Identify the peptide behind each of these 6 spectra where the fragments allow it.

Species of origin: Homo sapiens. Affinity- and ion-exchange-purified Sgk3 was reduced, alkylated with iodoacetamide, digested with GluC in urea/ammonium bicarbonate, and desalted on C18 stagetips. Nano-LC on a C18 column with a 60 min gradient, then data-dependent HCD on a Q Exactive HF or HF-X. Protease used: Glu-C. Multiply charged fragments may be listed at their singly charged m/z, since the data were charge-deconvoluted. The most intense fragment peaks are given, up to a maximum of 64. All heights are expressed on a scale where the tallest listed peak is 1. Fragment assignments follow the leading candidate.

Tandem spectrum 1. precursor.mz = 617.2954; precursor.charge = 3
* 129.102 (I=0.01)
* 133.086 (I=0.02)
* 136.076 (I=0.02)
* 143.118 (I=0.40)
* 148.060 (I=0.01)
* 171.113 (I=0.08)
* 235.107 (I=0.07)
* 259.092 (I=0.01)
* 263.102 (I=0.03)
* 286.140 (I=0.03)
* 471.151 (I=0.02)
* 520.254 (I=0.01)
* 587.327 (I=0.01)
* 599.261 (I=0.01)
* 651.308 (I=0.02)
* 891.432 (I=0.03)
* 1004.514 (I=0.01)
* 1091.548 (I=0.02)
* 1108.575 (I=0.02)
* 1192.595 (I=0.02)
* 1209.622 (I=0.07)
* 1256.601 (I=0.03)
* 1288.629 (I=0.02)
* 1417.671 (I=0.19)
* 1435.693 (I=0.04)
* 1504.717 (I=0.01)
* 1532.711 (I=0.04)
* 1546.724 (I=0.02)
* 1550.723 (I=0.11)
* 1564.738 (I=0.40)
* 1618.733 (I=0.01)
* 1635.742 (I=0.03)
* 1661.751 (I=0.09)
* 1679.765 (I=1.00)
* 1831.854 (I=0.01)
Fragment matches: no ion series assigned
Putative IDs: no reliable match

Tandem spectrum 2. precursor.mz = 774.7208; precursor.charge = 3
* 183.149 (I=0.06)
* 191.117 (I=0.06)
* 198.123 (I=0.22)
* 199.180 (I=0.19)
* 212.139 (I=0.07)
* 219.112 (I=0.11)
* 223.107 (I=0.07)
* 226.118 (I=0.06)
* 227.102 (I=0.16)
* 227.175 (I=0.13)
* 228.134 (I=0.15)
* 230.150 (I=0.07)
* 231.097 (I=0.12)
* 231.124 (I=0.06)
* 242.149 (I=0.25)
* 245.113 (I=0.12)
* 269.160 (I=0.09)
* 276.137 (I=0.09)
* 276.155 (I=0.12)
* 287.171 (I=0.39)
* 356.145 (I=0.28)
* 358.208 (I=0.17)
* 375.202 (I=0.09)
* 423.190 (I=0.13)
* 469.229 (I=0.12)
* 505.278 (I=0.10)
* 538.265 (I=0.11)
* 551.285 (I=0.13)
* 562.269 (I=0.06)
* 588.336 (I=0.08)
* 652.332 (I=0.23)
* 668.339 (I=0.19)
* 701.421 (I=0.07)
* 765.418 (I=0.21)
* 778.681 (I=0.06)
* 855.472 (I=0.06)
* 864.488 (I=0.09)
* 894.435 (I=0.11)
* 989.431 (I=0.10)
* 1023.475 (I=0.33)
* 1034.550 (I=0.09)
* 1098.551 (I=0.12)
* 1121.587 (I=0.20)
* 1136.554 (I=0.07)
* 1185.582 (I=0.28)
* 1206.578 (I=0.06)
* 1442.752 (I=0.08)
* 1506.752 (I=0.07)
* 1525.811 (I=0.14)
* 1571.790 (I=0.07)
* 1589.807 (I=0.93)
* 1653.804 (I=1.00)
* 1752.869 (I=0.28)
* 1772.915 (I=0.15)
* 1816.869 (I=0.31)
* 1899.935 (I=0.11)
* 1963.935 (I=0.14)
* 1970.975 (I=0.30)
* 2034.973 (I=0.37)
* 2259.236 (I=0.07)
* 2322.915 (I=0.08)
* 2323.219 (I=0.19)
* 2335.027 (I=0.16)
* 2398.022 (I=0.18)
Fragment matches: no ion series assigned
Putative IDs: no peptide assigned

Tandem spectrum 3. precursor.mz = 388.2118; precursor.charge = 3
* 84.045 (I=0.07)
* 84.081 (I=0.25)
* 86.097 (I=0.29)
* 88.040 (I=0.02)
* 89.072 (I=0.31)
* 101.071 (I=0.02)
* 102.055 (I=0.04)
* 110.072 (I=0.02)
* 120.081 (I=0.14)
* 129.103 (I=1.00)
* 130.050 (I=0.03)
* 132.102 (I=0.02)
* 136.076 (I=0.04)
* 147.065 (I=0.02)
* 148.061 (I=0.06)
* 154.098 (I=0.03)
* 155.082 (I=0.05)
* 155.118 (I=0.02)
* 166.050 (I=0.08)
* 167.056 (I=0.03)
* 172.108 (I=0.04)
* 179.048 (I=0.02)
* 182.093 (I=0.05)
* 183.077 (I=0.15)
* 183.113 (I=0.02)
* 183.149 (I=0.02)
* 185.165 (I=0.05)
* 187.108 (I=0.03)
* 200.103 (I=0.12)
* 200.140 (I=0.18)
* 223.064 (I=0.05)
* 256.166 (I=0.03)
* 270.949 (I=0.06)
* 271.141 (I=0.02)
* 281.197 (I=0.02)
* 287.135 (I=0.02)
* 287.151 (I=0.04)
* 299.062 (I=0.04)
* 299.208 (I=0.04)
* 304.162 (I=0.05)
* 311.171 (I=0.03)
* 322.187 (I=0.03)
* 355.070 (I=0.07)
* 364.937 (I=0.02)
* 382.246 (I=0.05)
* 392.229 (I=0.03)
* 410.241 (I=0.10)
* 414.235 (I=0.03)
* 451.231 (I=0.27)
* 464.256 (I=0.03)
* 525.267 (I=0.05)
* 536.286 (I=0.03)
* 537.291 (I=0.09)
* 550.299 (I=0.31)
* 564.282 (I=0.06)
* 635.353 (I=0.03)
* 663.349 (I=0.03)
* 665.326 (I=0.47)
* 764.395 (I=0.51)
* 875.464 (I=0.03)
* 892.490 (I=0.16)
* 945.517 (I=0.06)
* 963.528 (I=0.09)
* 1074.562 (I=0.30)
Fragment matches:
- 764.395: y6
- 665.326: y5
- 550.299: y4
- 1074.562: y9-NH3
- 451.231: y3
- 84.081: Imm-K-NH3
- 200.140: int. AK
- 892.490: y7
- 183.077: b2-NH3
- 120.081: Imm-F
- 200.103: b2
- 537.291: y9-H2O 2+
- 963.528: y8
- 84.045: Imm-E-H2O
- 148.061: y1
- 945.517: y8-H2O
- 304.162: y2
- 182.093: b2-H2O
- 102.055: Imm-E
- 299.208: int. AKV
- 172.108: a2
- 130.050: y1-H2O
- 414.235: int. AKVD
- 875.464: y7-NH3
- 287.135: y2-NH3
- 88.040: Imm-D
- 101.071: Imm-Q
- 271.141: b3
Putative IDs:
- AQAKVDVFRE (confidence 99%)

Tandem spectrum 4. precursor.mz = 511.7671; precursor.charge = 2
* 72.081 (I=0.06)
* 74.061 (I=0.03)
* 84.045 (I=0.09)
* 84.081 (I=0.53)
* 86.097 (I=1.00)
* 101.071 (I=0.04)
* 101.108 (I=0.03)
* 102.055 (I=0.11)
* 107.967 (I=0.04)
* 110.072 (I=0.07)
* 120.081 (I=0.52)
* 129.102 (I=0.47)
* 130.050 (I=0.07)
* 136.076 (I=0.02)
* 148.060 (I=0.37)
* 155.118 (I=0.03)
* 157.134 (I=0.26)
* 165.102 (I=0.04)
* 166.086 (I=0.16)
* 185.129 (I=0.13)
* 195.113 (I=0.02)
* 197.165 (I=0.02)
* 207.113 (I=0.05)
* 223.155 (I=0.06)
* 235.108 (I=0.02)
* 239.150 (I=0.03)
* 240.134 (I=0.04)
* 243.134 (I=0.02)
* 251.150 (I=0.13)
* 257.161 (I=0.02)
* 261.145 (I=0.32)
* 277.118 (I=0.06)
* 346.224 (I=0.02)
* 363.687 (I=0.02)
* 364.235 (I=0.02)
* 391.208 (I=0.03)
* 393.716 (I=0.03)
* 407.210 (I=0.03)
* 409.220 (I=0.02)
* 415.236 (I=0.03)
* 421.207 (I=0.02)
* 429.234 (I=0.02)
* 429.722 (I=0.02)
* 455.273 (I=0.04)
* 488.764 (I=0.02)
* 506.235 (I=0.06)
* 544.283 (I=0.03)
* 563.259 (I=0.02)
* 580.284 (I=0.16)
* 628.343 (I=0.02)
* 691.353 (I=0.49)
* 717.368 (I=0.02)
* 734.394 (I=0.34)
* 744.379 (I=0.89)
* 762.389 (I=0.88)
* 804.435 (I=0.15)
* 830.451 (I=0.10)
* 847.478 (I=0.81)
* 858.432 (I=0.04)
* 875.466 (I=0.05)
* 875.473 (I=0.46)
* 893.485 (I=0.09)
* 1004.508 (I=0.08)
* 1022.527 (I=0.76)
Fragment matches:
- 86.097: Imm-L/I
- 744.379: b7-H2O
- 762.389: b7
- 847.478: a8
- 1022.527: precursor
- 84.081: Imm-K-NH3
- 120.081: Imm-F
- 691.353: b6
- 875.473: b8
- 148.060: y1
- 734.394: a7
- 261.145: y2
- 157.134: int. AL-CO
- 185.129: int. AL
- 102.055: Imm-E
- 84.045: Imm-E-H2O
- 130.050: y1-H2O
- 506.235: b4
- 875.466: y8
- 207.113: a2
- 101.108: Imm-K
- 391.208: b3
- 429.234: b8-H2O 2+
- 429.722: b8-NH3 2+
- 563.259: b5
- 243.134: y2-H2O
- 235.108: b2
- 257.161: int. GKA
Putative IDs:
- FSRDGKALE (confidence 99%)

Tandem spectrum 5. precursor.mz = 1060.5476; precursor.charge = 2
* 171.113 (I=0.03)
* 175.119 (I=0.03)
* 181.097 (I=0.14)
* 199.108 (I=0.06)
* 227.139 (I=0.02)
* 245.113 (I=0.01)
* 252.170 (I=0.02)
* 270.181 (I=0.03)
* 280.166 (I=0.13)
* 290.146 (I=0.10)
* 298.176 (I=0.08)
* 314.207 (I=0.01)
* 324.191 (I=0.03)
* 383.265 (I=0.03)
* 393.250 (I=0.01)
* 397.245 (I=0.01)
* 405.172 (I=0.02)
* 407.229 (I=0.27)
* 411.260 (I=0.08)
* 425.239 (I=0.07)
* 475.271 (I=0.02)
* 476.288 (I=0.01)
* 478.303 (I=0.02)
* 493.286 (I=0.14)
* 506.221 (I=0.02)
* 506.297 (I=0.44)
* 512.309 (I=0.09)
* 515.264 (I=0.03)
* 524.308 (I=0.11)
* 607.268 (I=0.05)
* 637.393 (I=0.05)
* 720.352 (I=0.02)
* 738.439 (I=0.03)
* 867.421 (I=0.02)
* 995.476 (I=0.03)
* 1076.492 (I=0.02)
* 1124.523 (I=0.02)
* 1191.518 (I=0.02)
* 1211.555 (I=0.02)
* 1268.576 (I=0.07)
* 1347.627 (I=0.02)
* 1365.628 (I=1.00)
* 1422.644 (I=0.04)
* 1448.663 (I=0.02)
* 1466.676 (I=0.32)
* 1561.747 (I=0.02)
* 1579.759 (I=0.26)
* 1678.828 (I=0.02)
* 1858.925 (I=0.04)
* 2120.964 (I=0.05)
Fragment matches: no ion series assigned
Putative IDs: unknown

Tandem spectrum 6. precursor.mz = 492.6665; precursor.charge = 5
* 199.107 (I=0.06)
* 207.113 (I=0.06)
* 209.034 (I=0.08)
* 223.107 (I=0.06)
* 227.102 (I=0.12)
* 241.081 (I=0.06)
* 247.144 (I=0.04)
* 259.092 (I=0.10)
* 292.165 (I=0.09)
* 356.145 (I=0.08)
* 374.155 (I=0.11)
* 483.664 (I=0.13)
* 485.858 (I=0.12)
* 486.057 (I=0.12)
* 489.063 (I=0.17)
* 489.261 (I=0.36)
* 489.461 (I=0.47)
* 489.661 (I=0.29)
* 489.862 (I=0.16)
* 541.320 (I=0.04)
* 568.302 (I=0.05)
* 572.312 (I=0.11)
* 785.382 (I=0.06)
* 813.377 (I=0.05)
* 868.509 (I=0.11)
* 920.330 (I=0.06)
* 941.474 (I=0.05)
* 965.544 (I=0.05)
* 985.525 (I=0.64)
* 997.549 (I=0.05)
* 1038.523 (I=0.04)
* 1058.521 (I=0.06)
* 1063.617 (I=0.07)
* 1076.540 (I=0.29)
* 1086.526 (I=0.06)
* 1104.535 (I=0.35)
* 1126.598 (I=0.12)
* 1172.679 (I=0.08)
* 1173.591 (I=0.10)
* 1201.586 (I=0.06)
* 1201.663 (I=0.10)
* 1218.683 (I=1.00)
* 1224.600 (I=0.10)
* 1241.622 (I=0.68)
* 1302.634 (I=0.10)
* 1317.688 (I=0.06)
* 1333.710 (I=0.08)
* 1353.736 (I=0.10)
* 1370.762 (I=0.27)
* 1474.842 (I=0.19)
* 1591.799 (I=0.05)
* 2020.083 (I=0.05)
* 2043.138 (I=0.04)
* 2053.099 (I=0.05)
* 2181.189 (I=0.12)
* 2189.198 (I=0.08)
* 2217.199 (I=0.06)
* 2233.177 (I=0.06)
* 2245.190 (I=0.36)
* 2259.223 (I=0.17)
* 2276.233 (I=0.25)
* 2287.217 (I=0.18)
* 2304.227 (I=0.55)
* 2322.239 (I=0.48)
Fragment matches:
- 1218.683: y10
- 1241.622: b10
- 2304.227: b19
- 489.461: precursor-NH3 5+ 13C
- 489.261: precursor-NH3 5+
- 489.661: precursor-NH3 5+ 13C2
- 2276.233: a19
- 2287.217: b19-NH3
- 489.063: precursor-H2O 5+
- 489.862: precursor-NH3 5+ 13C3
- 1126.598: b9
- 868.509: b7
- 1201.663: y10-NH3
- 1224.600: b10-NH3
- 1333.710: y11
- 2189.198: a18
- 2217.199: b18
- 2053.099: b17-NH3
- 1591.799: y13
- 997.549: b8
Putative IDs:
- ARIRQKDEEDKARFRGIFSH (confidence 90%)